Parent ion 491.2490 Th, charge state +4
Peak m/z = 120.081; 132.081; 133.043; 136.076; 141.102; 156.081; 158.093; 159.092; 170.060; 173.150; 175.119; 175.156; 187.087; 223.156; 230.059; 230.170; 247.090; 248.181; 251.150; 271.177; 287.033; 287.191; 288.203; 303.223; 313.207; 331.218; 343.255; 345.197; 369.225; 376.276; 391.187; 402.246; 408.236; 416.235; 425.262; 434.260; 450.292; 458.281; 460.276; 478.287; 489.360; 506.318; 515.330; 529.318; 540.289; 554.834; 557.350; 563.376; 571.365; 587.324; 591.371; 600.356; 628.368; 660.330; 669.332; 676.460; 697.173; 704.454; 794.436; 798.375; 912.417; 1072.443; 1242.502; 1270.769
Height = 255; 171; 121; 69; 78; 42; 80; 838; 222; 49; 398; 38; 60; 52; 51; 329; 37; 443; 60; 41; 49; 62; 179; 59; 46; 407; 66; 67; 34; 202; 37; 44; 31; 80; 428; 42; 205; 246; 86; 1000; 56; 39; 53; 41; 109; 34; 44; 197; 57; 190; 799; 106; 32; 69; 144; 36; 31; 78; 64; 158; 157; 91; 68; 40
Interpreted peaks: y1 +R (175.119), y2 +L (288.203), y3 +H (425.262), y4 +D (540.289), y5 +E (669.332), y6 +E (798.375), y7 +N (912.417), y8 +C[Carbamidomethyl] (1072.443), b1 +[TMT6plex]-T (331.218), b2 +F (478.287), b3 +L (591.371), b4 +I (704.454), y1-NH3 (158.093), y2-NH3 (271.177), y3-NH3 (408.236), b2-H2O (460.276), a1 (303.223), a2 (450.292), a3 (563.376), a4 (676.460), internal-HL-CO (223.156), internal-HL (251.150), F immonium (120.081), C(cam) immonium (133.043), W immonium (159.092), tag ion (230.170)
Potential peptides:
1. [TMT6plex]-TFLIWC[Carbamidomethyl]NEEDHLR [0.99]
Mods: a TMT 6/10/11-plex tag on the N-terminus and carbamidomethylation on C6; Calculated monoisotopic mass: 1960.9668 Da; Precursor error: +0.0 ppm; Bonds covered: 12 of 12; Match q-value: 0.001; Order not fixed by the main ion series: none

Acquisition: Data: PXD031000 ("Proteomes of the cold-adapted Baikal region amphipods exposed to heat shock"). Conditions of this sample: organism: Eulimnogammarus cyaneus; material: whole body; mixed conditions: heat shock (24.6 °C, 24 h), control 6 °C before and after exposition, pooled reference. Enzyme used for proteolysis: trypsin. Note that the instrument was Q Exactive. Processing: isotope clusters collapsed and converted to charge 1; other peaks left as measured.